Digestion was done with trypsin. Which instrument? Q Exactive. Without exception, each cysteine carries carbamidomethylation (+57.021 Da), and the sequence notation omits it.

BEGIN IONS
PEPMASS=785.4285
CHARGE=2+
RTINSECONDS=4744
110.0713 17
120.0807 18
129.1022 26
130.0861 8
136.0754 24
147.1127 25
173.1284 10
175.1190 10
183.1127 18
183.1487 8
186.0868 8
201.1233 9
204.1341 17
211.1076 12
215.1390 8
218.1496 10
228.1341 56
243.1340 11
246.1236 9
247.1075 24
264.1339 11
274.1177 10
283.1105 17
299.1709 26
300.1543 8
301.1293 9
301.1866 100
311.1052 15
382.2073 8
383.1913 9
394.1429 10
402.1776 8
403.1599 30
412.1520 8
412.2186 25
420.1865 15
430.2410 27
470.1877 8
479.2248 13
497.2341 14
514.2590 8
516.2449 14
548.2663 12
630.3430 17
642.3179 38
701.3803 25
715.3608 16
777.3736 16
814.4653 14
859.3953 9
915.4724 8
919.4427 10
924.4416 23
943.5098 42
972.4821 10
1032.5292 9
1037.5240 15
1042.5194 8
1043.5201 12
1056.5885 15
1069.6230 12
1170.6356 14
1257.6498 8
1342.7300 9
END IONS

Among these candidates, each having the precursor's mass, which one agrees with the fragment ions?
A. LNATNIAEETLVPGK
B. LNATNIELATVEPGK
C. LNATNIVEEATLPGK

B, i.e. LNATNIELATVEPGK.

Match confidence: near certain, 99%
Explained peaks:
- y3, 301.1866
- b2, 228.1341
- y9, 943.5098
- b3, 299.1709
- y1-18, 129.1022
- y4-18, 412.2186
- y7, 701.3803
- y1, 147.1127
- int TV-18, 183.1127
- y2, 204.1341
- y6, 630.3430
- y10, 1056.5885
- b5-17, 497.2341
- y8, 814.4653
- y11, 1170.6356
- b2-17, 211.1076
- int IE, 243.1340
- int TV-28, 173.1284
- int TV, 201.1233
- b4-17, 383.1913
- y13, 1342.7300
- y1-17, 130.0861
- int IE-28, 215.1390
- int NA, 186.0868
- b5, 514.2590
- b4-18, 382.2073
Likely also present: M[+15.9949]YTLALTDPDAPSR [z=2] - y1 175.1190, b2 311.1052, b3 412.1520, y4 430.2410, y6 642.3179, y10 1042.5194